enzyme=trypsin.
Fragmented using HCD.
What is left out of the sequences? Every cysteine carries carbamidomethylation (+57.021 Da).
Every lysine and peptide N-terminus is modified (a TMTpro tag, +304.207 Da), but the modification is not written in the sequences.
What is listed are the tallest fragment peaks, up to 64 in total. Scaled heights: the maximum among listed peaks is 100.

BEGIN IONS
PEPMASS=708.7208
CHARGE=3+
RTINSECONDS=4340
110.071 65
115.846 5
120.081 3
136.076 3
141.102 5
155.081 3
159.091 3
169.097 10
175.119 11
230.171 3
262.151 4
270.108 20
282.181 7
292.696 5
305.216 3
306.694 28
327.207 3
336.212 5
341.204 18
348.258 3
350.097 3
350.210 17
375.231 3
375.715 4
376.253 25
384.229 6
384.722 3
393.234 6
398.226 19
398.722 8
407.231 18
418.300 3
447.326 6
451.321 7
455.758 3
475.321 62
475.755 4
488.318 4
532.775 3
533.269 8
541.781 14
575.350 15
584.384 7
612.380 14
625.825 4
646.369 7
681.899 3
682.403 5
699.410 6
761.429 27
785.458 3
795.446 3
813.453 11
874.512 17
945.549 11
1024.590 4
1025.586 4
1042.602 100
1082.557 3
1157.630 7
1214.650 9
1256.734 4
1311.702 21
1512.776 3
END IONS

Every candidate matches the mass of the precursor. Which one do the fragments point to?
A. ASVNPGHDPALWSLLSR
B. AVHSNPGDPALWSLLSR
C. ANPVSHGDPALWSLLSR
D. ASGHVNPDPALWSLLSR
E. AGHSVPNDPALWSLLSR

B, AVHSNPGDPALWSLLSR.

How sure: 0.99
Fragment annotation: y1 at 175.119 | y2 at 262.151 | y3 at 375.231 | y4 at 488.318 | y5 at 575.350 | y6 at 761.429 | y7 at 874.512 | y8 at 945.549 | y9 at 1042.602 | y10 at 1157.630 | y11 at 1214.650 | y12 at 1311.702 | y14 at 1512.776 | b1 at 376.253 | b2 at 475.321 | b3 at 612.380 | b3++ at 306.694 | b4 at 699.410 | b4++ at 350.210 | b5 at 813.453 | b5++ at 407.231 | b6++ at 455.758 | b8 at 1082.557 | b8++ at 541.781 | b10++ at 625.825 | y9-H2O at 1024.590 | b4-H2O++ at 341.204 | b5-H2O at 795.446 | b5-H2O++ at 398.226 | b7-NH3++ at 475.755 | b8-H2O++ at 532.775 | b8-NH3++ at 533.269 | a1 at 348.258 | a2 at 447.326 | a3 at 584.384 | a5 at 785.458 | int. PA-CO at 141.102 | int. PG at 155.081 | int. PA at 169.097 | int. PGD at 270.108 | int. PAL at 282.181 | immonium H at 110.071 | immonium W at 159.091 | cleaved tag at 305.216 | y9-H2O isotope at 1025.586